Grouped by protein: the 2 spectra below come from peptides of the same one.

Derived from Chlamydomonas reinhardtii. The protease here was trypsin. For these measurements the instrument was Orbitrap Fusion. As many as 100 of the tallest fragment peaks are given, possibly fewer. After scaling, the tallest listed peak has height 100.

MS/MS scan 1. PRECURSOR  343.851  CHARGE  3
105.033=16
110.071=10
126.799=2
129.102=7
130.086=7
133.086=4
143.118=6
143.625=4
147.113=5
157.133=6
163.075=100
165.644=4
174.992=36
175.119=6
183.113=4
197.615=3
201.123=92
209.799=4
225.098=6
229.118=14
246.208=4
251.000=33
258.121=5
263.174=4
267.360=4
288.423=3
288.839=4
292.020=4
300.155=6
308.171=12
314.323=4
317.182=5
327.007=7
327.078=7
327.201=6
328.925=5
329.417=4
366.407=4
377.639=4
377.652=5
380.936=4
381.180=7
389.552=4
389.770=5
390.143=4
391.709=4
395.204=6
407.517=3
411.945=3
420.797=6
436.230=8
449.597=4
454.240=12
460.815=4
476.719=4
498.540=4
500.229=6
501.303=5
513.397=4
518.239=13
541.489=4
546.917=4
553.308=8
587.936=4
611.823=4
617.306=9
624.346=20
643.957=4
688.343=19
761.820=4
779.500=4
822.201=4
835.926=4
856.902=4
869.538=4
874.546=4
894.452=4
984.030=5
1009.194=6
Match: IDIAVHSM(+15.99)K, secure, 99%
Annotated peaks:
y1+ +K: 147.113
y3+ +SM(+15.99): 381.180
y4+ +H: 518.239
y5+ +V: 617.306
y6+ +A: 688.343
b2+ +ID: 229.118
y1-H2O+: 129.102
y1-NH3+: 130.086
y3-CH4SO+: 317.182
y4-CH4SO+: 454.240
y4-H2O+: 500.229
y5-CH4SO+: 553.308
y5-H2O++: 300.155
y6-CH4SO+: 624.346
a2+: 201.123
internal-AVH: 308.171
internal-AVHS: 395.204
imm H: 110.071

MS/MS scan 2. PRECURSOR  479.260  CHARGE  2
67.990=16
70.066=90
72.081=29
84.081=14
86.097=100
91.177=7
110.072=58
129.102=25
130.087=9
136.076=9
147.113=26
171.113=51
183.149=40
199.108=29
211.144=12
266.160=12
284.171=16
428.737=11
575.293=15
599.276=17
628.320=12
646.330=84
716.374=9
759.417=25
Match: TPIAGYAHK, secure, 99%
Annotated peaks:
y1+ +K: 147.113
y2+ +H: 284.171
y5+ +GYA: 575.293
y6+ +A: 646.330
y7+ +I: 759.417
y8++ +P: 428.737
b2+ +TP: 199.108
y1-H2O+: 129.102
y1-NH3+: 130.087
y2-H2O+: 266.160
a2+: 171.113
internal-PI-CO: 183.149
internal-PI: 211.144
imm P: 70.066
imm K-NH3: 84.081
imm L/I: 86.097
imm H: 110.072
imm Y: 136.076

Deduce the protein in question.
Porphobilinogen deaminase, chloroplastic (CHLRE_16g663900v5, A8JFB1).

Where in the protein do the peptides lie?
IDIAVHSMK (116-124), TPIAGYAHK (285-293).

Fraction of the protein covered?
Residue count: 18 covered of 349 total (5%).